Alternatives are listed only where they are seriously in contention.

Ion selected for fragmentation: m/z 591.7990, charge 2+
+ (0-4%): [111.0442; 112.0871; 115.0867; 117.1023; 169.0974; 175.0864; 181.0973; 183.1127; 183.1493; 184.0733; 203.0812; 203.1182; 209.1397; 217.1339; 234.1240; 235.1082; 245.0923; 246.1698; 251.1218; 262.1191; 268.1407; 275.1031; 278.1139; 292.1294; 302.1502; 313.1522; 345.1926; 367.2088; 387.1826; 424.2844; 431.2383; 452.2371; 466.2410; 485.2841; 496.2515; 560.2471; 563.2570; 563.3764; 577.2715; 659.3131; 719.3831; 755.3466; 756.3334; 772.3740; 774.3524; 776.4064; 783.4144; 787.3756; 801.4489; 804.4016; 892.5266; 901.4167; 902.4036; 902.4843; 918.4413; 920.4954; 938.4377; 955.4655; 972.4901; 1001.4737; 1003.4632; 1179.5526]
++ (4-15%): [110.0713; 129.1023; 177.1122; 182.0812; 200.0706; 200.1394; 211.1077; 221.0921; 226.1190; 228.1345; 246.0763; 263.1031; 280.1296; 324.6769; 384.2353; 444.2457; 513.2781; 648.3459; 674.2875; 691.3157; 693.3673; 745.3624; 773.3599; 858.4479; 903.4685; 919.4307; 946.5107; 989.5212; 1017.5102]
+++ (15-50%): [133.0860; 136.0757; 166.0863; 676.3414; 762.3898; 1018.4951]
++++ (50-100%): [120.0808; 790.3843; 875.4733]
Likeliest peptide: VQREYNLNF, probability 0.99
PTMs: none; Precursor error: +0.4 ppm; Share of listed intensity explained: 61%; Bonds covered: 7 of 8; Source protein: FAS-associated factor 1 (FAF1, Q9UNN5); Residues: 203-211; Protein's organism: Homo sapiens; Neutral mass: 1181.583 Da; Order not fixed by the main ion series: V1-Q2
Annotated peaks:
166.0863  y1
280.1296  y2
955.4655  y7
228.1345  b2
384.2353  b3
513.2781  b4
676.3414  b5
790.3843  b6
903.4685  b7
452.2371  b7²⁺
1017.5102  b8
262.1191  y2-H2O
263.1031  y2-NH3
938.4377  y7-NH3
211.1077  b2-NH3
367.2088  b3-NH3
496.2515  b4-NH3
659.3131  b5-NH3
772.3740  b6-H2O
773.3599  b6-NH3
387.1826  b6-NH3²⁺
200.1394  a2
485.2841  a4
648.3459  a5
762.3898  a6
875.4733  a7
989.5212  a8
278.1139  int(YN)
563.2570  int(REYN)
577.2715  int(QREY)
112.0871  imm(R-NH3)
120.0808  imm(F)
136.0757  imm(Y)

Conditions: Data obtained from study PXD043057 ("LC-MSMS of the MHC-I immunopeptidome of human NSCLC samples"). The biological source of the sample is Homo sapiens. Recorded for this sample: material: lung tumor tissue; clinical group: non-small cell lung carcinoma; extract: MHC class I immunoprecipitation (W6/32), eluted peptides. Protease: none. Instrument: orbitrap.